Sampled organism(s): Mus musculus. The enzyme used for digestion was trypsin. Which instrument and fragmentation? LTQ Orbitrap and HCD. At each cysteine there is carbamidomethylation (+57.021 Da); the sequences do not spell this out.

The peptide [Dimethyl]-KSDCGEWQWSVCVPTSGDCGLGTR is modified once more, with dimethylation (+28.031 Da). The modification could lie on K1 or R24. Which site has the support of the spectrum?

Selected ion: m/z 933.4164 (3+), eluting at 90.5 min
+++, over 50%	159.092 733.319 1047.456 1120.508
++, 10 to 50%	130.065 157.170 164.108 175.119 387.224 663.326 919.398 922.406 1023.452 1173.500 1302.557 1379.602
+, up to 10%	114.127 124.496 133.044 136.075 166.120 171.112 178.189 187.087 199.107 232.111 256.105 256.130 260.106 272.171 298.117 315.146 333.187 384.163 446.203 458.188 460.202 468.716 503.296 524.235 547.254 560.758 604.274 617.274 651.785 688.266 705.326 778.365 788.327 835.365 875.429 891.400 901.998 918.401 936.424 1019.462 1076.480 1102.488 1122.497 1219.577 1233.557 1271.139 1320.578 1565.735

b6 at 733.319, b8 at 1047.456 and y11 at 1120.508 can be matched with the modification on K1, but not with it on R24. It sits on K1: [Dimethyl]-K[Dimethyl]SDCGEWQWSVCVPTSGDCGLGTR.

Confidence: fairly confident, 90%
Assignments:
- immonium C(cam), 133.044
- a1, 157.170
- immonium W, 159.092
- internal GL, 171.112
- y1, 175.119
- internal PT, 199.107
- internal VC-28, 232.111
- internal VC, 260.106
- internal WQ, 315.146
- y3, 333.187
- b3, 387.224
- internal PTSGD, 458.188
- b7(2+), 460.202
- y5, 503.296
- b8(2+), 524.235
- b4, 547.254
- y11(2+), 560.758
- b5, 604.274
- b9(2+), 617.274
- b10-18(2+), 651.785
- y6, 663.326
- a6, 705.326
- b6, 733.319
- y7, 778.365
- y8, 835.365
- a7, 891.400
- b7, 919.398
- y9, 922.406
- a8, 1019.462
- y10, 1023.452
- b8, 1047.456
- y11-18, 1102.488
- y11, 1120.508
- y12, 1219.577
- b9, 1233.557
- b10-18, 1302.557
- b10, 1320.578
- y13, 1379.602